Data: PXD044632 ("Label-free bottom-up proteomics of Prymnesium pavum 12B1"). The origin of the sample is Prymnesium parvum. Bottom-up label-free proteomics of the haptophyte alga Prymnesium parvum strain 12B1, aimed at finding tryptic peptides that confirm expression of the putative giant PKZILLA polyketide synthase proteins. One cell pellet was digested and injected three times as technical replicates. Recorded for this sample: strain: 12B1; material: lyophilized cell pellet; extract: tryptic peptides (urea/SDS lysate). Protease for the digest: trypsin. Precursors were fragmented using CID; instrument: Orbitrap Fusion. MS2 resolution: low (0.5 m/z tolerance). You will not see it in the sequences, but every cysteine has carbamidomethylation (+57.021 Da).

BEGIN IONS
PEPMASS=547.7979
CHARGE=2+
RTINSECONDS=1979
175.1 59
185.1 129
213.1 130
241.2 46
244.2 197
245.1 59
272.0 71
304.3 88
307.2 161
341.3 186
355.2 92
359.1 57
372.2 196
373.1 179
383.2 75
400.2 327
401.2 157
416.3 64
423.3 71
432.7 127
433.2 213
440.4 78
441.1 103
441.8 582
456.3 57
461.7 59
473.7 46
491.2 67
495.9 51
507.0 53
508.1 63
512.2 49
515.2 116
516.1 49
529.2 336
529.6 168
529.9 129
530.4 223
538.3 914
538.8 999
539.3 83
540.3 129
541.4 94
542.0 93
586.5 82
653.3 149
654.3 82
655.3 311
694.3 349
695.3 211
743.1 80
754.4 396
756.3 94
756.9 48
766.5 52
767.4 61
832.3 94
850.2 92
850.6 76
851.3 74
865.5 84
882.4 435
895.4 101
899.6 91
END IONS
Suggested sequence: LVQVDVHER (firm)
Modified residues: none; Theoretical neutral mass: 1093.5880 Da; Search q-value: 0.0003; Organism: Prymnesium parvum; Observed mass: 1093.581 Da; Order taken from the database: none
Ions assigned:
175.1 → y1
304.3 → y2
441.1 → y3
540.3 → y4
655.3 → y5
754.4 → y6
882.4 → y7
441.8 → y7(2+)
491.2 → y8(2+)
213.1 → b2
341.3 → b3
440.4 → b4
185.1 → a2
538.8 → precursor-H2O(2+)